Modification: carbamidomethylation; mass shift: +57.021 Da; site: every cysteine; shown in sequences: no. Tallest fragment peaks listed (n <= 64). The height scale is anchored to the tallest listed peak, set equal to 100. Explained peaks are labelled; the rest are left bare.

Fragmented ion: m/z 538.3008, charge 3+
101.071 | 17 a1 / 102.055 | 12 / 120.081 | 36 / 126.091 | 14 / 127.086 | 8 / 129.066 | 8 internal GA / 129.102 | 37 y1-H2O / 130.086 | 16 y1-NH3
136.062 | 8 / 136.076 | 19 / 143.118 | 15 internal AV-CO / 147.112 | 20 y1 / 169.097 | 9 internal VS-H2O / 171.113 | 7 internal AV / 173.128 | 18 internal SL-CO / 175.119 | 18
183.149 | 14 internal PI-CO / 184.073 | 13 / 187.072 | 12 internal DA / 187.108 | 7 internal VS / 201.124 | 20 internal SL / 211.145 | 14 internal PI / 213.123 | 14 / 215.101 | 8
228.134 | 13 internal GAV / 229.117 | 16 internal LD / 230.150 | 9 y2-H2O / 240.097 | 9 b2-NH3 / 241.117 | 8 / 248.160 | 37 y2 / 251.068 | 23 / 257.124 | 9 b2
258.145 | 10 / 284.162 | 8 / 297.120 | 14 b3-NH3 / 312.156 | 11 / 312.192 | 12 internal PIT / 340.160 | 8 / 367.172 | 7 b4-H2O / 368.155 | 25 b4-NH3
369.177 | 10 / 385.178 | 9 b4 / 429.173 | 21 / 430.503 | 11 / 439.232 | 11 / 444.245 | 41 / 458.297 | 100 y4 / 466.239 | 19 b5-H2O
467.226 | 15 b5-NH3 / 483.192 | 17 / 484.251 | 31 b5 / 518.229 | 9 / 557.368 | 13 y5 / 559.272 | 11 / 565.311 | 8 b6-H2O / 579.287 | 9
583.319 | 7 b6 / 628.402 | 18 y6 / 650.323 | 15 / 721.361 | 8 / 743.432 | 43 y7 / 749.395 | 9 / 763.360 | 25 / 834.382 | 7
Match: QQGAVVSSLDAVPITK 0.99
Calculated monoisotopic mass: 1611.8832 Da
Backbone bonds with an ion: 10 of 15
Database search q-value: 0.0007
Protein's organism: Chlorella vulgaris
Observed mass: 1611.881 Da
Order not shown by the fragments: G3-A4, S7-L9, P13-I14

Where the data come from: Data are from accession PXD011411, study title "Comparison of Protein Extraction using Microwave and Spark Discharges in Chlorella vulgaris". The specimen is from Chlorella vulgaris. Experimental condition: material: whole cells; treatment: spark discharge; extract: pellet; time: directly processed. Digestion: trypsin. MS2 spectra: HCD, acquired on Q Exactive.